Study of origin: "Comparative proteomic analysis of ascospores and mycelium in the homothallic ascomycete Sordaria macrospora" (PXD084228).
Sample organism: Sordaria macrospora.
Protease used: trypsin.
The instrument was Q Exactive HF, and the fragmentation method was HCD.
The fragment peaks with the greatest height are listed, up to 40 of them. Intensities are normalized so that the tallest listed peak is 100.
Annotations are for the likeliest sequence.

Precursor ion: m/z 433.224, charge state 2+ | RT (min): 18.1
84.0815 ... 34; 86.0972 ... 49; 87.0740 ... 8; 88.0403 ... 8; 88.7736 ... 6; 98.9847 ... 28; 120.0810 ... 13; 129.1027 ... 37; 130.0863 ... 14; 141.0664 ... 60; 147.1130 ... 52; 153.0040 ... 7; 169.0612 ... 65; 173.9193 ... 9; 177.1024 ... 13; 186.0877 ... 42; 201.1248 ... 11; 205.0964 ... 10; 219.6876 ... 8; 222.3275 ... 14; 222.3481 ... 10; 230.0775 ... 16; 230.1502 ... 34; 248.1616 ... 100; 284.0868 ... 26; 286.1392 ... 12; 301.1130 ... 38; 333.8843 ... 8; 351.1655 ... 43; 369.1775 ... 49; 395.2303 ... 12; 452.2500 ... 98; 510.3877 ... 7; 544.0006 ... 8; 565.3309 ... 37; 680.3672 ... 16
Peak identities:
147.1130	y1
248.1616	y2
395.2303	y3
452.2500	y4
565.3309	y5
680.3672	y6
186.0877	b2
301.1130	b3
129.1027	y1-H2O
130.0863	y1-NH3
230.1502	y2-H2O
169.0612	b2-NH3
284.0868	b3-NH3
177.1024	int. GF-CO
205.0964	int. GF
230.0775	int. ND
286.1392	int. DIG
84.0815	imm K-NH3
86.0972	imm L/I
88.0403	imm D
120.0810	imm F
Peptide call: ANDIGFTK
Chance of being right: 99%
Mods: none
Calculated mass: 864.4341 Da
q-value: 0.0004
From protein: 40S ribosomal protein S29 (SMACR_12701, A0A8S8ZWV9)
Taxon: Sordaria macrospora
Measured neutral mass: 864.433 Da
Order not fixed by the main ion series: A1-N2